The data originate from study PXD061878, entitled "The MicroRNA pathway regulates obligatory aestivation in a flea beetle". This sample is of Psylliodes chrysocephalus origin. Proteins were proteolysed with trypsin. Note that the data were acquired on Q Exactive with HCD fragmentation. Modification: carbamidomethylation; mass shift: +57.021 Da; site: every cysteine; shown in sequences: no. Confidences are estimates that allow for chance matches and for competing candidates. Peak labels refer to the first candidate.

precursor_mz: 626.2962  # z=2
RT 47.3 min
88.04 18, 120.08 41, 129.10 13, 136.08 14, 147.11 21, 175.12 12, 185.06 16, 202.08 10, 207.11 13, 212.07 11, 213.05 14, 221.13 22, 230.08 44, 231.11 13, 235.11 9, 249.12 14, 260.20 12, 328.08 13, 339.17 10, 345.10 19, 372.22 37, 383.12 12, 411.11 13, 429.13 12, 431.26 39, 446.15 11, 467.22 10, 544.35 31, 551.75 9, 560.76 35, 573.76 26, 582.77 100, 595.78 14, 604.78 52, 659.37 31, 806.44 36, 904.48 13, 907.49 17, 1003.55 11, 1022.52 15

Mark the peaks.
230.08 is b2, 120.08 is imm(F), 431.26 is y4, 806.44 is y7, 544.35 is y5, 659.37 is y6, 221.13 is TF-CO internal, 147.11 is y1, 345.10 is b3, 88.04 is a1, 907.49 is y8, 1022.52 is y9, 213.05 is b2-NH3, 249.12 is TF internal, 328.08 is b3-NH3, 129.10 is y1-H2O, 231.11 is TF-H2O internal, 429.13 is b4-NH3, 260.20 is y2, 212.07 is b2-H2O, 446.15 is b4, 202.08 is a2

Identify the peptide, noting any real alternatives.
DNDTFDIGNIK (prob. 99%)

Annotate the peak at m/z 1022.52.
mz=1022.52; ion=y9; description=the last 9 residues (DTFDIGNIK), charge 1+